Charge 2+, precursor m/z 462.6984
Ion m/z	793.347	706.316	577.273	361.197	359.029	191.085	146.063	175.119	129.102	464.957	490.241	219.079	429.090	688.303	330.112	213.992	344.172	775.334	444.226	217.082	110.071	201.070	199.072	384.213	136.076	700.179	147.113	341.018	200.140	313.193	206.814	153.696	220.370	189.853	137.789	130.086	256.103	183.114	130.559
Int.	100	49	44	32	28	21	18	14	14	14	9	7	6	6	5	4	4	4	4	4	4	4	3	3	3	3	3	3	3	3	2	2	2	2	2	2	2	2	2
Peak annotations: y1+ 175.12 | y2+ 361.20 | y3+ 490.24 | y4+ 577.27 | y5+ 706.32 | y6+ 793.35 | b2+ 219.08 | y2-NH3+ 344.17 | y5-H2O+ 688.30 | y6-H2O+ 775.33 | b2-H2O+ 201.07 | b3-H2O+ 330.11 | a2+ 191.09 | SE-H2O internal 199.07 | SE internal 217.08
Sequences that fit:
* MSESEWR (prob. 0.99)
Cleavages seen: 6 of 6
Species: Homo sapiens
Neutral mass: 923.382 Da
Stretches of unproven order: none

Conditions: The sample comes from Homo sapiens. Tandem mass spectra were obtained by HCD.